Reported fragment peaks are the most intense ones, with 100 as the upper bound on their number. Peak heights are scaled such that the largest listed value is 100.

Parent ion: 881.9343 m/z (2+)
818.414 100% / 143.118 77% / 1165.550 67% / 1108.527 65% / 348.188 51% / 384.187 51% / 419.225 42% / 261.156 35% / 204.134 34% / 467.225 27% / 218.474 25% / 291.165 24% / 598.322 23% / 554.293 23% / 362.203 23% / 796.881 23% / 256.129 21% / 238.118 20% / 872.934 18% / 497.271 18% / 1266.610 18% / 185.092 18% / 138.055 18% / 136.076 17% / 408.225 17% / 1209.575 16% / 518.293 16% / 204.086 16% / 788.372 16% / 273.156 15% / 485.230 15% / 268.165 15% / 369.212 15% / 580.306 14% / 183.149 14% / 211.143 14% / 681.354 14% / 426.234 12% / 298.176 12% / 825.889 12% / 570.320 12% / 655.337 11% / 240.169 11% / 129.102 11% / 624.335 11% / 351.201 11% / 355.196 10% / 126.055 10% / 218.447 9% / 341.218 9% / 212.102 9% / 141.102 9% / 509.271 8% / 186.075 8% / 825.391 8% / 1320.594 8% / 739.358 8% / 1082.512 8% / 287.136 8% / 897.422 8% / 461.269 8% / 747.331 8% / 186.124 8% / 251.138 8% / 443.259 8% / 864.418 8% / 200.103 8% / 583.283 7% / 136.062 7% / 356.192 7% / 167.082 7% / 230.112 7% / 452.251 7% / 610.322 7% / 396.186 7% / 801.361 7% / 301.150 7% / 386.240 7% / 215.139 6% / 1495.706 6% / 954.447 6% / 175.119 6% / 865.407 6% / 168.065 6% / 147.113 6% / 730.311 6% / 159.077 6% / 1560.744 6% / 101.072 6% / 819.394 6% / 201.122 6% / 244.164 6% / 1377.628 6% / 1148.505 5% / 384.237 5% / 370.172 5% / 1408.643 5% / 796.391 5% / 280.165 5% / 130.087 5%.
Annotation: -
Shortlist: no confident match

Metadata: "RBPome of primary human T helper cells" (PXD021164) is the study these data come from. The sample was taken from Homo sapiens. The sample: material: CD4+ T helper cells (TH0 culture); treatment: UV crosslinking; extract: oligo-dT RNA interactome capture eluate, RNase treated. Proteolysis: trypsin. The instrument was Q Exactive HF, and the fragmentation method was HCD.